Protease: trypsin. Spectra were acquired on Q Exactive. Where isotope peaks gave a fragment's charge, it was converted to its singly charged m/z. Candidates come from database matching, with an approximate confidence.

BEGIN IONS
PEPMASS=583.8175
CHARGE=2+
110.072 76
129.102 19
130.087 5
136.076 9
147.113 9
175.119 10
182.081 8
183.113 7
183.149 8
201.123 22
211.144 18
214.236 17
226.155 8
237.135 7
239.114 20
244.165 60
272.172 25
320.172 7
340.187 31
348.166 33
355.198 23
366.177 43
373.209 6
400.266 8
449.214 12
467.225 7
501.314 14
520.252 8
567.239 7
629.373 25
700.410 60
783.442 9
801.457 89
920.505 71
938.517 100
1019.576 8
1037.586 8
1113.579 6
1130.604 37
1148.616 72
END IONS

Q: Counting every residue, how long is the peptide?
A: It contains 10 residues.

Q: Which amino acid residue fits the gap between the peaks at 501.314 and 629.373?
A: The gap amounts to 128.059; the matching residue is glutamine (Q) at residue mass 128.059.

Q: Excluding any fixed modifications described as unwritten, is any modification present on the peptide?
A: No.

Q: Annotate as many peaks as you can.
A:
938.517	y8
801.457	y7
110.072	imm. H
920.505	y8-H2O
700.410	y6
366.177	b3
348.166	b3-H2O
629.373	y5
272.172	y2
201.123	a2
239.114	int. HT
501.314	y4
449.214	b4-H2O
175.119	y1
783.442	y7-H2O
400.266	y3
520.252	b5-H2O
1019.576	y9-H2O
226.155	int. KP
1037.586	y9
467.225	b4
237.135	int. VH

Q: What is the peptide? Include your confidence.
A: EVHTAQTKPR (99%)

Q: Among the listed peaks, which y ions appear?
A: y1, y2, y3, y4, y5, y6, y7, y8 and y9.

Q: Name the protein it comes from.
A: Igh protein (Igh, I6L985), residues 305 to 314 (not unique: other genes encoding it, 1).

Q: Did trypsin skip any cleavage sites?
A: There are none.

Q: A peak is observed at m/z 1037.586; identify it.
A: Peak m/z 1037.586 -> y9: the last 9 residues (VHTAQTKPR), charge 1+.